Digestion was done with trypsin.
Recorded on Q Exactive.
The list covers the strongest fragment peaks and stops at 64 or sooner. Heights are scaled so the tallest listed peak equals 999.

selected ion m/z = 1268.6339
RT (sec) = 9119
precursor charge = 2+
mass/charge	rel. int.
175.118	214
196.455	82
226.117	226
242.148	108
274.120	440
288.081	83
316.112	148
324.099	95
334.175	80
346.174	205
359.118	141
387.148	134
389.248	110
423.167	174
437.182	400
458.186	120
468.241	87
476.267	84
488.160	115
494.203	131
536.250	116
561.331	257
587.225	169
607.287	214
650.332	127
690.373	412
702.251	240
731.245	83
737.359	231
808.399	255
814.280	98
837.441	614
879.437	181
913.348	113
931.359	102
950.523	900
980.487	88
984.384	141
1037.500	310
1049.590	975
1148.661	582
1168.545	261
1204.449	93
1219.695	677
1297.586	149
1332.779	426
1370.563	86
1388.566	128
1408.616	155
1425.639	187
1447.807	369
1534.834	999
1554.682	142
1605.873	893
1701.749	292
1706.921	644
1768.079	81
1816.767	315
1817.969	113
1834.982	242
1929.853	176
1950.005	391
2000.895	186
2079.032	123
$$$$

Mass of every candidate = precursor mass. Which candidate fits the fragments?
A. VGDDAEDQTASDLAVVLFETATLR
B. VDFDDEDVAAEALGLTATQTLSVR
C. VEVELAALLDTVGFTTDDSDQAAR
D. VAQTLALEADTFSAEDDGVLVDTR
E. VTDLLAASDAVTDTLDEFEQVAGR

A, peptide VGDDAEDQTASDLAVVLFETATLR.

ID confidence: high
Annotation: 175.118: y1+, 288.081: int(GDD), 316.112: int(DAE), 359.118: int(GDDA), 387.148: b4+, 389.248: y3+, 458.186: b5+, 561.331: y5+, 587.225: b6+, 690.373: y6+, 702.251: b7+, 837.441: y7+, 913.348: b9-H2O+, 931.359: b9+, 950.523: y8+, 984.384: b10-H2O+, 1049.590: y9+, 1148.661: y10+, 1204.449: b12+, 1219.695: y11+, 1332.779: y12+, 1370.563: b14-H2O+, 1388.566: b14+, 1447.807: y13+, 1534.834: y14+, 1605.873: y15+, 1706.921: y16+, 1834.982: y17+, 1950.005: y18+, 2079.032: y19+
Looks chimeric with: LC[+57.0215]YVALDFEQEMGTAASSSSLEK [z=2] - 274.120: b2+, 437.182: b3+, 476.267: y4+, 536.250: b4+, 607.287: b5+, 650.332: y6+, 737.359: y7+, 808.399: y8+, 879.437: y9+, 980.487: y10+, 1037.500: y11+, 1168.545: y12+, 1297.586: y13+, 1425.639: y14+, 1554.682: y15+, 1701.749: y16+, 1816.767: y17+, 1929.853: y18+, 2000.895: y19+